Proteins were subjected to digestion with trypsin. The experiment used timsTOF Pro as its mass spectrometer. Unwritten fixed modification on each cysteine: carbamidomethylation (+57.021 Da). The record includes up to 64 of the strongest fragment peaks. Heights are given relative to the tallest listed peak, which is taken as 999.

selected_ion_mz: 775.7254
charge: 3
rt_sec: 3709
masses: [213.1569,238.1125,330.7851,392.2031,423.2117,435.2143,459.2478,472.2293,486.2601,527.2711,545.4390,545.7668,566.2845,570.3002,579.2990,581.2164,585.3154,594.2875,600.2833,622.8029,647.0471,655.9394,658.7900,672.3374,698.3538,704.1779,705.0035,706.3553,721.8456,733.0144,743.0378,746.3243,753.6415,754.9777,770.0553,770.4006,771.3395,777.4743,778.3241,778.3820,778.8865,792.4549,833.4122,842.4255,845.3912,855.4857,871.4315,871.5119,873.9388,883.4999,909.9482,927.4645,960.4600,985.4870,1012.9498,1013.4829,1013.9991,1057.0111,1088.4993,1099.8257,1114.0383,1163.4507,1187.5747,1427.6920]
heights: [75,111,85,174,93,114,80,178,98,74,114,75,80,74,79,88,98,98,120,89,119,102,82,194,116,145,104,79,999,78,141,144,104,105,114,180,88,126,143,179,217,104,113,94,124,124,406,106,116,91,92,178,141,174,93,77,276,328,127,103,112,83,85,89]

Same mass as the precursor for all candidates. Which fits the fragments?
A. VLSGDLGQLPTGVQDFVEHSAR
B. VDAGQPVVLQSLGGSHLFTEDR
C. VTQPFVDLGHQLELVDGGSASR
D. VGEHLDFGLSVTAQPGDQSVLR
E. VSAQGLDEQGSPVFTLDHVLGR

A.

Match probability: 99%
Matched peaks: 721.8456 y13^2 | 1057.0111 y20^2 | 778.8865 y14^2 13C | 770.4006 b8 | 778.3820 y14^2 | 472.2293 b5 | 927.4645 y17^2 | 960.4600 y8 | 1088.4993 y9 | 855.4857 a9 | 698.3538 y6 | 770.0553 p-NH3^3 | 833.4122 y15-H2O^2 | 705.0035 y20^3 | 585.3154 b6 | 594.2875 y10^2 | 842.4255 y15^2 | 423.2117 y7^2 | 883.4999 b9 | 622.8029 y11^2 | 1187.5747 y10 | 1013.4829 y19^2 | 213.1569 b2